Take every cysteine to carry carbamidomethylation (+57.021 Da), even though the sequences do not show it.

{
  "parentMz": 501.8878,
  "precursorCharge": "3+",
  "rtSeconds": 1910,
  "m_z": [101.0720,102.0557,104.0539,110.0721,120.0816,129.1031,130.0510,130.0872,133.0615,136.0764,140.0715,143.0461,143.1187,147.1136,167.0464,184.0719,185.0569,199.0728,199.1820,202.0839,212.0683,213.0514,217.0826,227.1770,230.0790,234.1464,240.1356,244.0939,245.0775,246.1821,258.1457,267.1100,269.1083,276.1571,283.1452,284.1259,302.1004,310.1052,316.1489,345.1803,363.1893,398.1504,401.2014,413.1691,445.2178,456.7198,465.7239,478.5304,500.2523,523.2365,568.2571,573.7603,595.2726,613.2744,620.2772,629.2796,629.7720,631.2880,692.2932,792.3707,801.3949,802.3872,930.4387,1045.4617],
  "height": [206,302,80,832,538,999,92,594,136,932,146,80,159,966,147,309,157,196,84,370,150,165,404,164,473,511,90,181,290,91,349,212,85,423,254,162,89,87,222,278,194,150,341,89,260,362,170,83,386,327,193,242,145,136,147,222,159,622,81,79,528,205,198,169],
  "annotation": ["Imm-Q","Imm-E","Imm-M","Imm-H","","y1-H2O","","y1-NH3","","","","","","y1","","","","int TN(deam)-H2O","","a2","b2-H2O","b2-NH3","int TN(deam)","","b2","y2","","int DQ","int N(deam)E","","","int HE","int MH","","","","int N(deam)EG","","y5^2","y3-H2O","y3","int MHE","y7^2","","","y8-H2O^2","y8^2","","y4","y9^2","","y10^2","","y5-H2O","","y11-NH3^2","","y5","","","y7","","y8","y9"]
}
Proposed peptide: NDQTN(deam)EGIMHESK
Match confidence: very high
Monoisotopic mass: 1502.6307 Da
Precursor mass error: +7.2 ppm
Matched intensity: 67%
Bonds covered: 10 of 12
Source protein: Carbamoyl-phosphate synthase [ammonia], mitochondrial (CPS1, P31327)
Position in protein: 357-369
Precursor neutral mass: 1502.642 Da

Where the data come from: Sample source (organism): Homo sapiens. Method used for fragmentation: HCD.